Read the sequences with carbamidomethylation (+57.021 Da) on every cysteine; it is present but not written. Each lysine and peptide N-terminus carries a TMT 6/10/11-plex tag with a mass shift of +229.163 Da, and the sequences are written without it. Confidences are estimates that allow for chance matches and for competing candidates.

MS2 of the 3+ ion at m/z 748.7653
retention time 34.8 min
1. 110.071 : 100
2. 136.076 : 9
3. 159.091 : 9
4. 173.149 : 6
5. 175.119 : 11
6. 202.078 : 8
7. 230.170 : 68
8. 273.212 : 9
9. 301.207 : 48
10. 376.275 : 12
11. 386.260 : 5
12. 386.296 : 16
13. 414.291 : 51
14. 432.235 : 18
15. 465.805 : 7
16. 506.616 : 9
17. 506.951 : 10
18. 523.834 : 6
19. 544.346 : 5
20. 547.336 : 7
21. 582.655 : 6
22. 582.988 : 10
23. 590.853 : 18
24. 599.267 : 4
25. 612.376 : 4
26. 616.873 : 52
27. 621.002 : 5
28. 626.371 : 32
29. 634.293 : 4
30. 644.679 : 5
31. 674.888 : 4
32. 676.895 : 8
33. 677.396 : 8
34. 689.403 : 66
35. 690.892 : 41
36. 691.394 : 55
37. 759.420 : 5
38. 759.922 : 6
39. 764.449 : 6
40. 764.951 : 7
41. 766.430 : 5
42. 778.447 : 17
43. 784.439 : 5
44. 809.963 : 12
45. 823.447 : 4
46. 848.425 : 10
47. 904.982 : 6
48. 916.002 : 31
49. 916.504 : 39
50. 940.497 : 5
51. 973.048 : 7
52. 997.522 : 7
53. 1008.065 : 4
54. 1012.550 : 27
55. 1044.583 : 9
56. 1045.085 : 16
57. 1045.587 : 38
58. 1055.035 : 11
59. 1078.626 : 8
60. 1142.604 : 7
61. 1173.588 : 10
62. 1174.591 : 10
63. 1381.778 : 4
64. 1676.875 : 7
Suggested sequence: AIPDSALDWKPSEK, 99%
Error: -1.3 ppm
Cleavages seen: 8 of 13
Order not fixed by the main ion series: P3-D4, S5-A6, L7-D8, P11-E13
Fragment matches:
| m/z | ion |
|---|---|
| 159.091 | imm(W) |
| 230.170 | whole tag |
| 273.212 | a1 |
| 301.207 | b1 |
| 376.275 | y1 |
| 386.296 | a2 |
| 414.291 | b2 |
| 523.834 | y5++ |
| 599.267 | internal PDSALD |
| 616.873 | y6++ |
| 626.371 | b4 |
| 689.403 | y4 |
| 766.430 | b6-H2O |
| 778.447 | b10++ |
| 784.439 | b6 |
| 809.963 | y10++ |
| 916.002 | y12++ |
| 916.504 | y12++ M+1 |
| 1012.550 | b8 |

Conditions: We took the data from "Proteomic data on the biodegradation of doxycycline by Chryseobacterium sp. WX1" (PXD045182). The sample derives from Chryseobacterium sp. P567. Recorded for this sample: strain: WX1; material: cells; time: 24 h; medium: doxycycline degradation medium. The digestion used trypsin. Fragmentation: HCD; instrument: Orbitrap Exploris 480.